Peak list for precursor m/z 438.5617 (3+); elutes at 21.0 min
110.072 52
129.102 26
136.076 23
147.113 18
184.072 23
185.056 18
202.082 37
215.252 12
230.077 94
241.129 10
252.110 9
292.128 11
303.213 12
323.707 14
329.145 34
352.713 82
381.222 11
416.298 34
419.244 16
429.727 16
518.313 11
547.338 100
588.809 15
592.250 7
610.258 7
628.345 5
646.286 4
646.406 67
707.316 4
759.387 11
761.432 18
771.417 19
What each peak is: 110.07 imm. H | 136.08 imm. Y | 184.07 b3^2 | 252.11 b2 | 352.71 y5^2 | 588.81 y9^2 | 592.25 b5-H2O | 610.26 b5
Peptide call: HNDKDYRLPR - 0.90
Modified residues: none
Calculated monoisotopic mass: 1312.6636 Da
Precursor mass error: -0.3 ppm
Explained intensity: 27%
Backbone bonds with an ion: 4 of 9
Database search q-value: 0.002
Protein's organism: Mus musculus
Precursor neutral mass: 1312.663 Da
Probably co-isolated: NDVMIRK, charge 2, m/z 438.24; its peaks: 147.11 y1 | 230.08 b2 | 303.21 y2 | 329.15 b3 | 416.30 y3 | 547.34 y4 | 646.41 y5 | 761.43 y6

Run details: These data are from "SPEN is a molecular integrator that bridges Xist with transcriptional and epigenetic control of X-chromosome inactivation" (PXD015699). Taxon: Mus musculus. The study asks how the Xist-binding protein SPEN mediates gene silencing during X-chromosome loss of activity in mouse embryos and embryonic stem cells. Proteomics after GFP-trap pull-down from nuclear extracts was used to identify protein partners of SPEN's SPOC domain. Experimental condition: material: nuclear extract; extract: GFP-trap immunoprecipitate. For digestion, trypsin was used. The instrument was Q Exactive HF-X, and the fragmentation method was HCD.